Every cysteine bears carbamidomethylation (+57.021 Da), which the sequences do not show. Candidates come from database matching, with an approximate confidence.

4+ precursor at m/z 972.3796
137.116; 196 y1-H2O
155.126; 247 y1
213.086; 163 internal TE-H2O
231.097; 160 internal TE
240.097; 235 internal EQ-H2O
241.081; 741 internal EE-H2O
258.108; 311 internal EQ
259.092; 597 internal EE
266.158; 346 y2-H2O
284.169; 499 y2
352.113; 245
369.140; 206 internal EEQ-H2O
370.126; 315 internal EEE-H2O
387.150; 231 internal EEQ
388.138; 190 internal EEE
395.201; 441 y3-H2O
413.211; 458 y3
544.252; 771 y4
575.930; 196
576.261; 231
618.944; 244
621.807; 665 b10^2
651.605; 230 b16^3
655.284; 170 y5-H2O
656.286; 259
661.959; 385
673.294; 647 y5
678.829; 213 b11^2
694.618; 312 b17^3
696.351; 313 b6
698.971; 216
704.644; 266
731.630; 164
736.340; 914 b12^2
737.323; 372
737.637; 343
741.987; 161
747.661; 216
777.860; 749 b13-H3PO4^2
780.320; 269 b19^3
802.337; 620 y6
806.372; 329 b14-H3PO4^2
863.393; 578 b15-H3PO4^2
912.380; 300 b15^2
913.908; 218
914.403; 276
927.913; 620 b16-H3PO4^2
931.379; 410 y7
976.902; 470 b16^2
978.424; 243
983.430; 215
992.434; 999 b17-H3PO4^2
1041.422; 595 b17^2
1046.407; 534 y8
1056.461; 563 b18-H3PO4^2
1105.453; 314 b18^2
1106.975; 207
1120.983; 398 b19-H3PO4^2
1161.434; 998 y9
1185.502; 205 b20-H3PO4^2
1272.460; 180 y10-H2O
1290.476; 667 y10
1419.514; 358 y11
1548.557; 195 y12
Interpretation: R[+10.0083]LEGTEHR[+10.0083]QDNDT[+79.9663]GNEEQEEEEDDEEEMEEK[+8.0142] [confident]
Monoisotopic mass: 3885.4911 Da; Cleavages seen: 20 of 30; Order not fixed by the main ion series: R1-E6, H7-D10, T13-N15

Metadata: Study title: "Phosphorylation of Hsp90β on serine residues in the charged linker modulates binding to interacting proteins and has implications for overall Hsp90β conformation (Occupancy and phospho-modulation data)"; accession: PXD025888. Material from Homo sapiens was analysed. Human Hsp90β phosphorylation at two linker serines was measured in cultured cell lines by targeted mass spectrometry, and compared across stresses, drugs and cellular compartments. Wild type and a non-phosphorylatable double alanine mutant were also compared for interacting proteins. Tandem mass spectra were obtained on Orbitrap Fusion.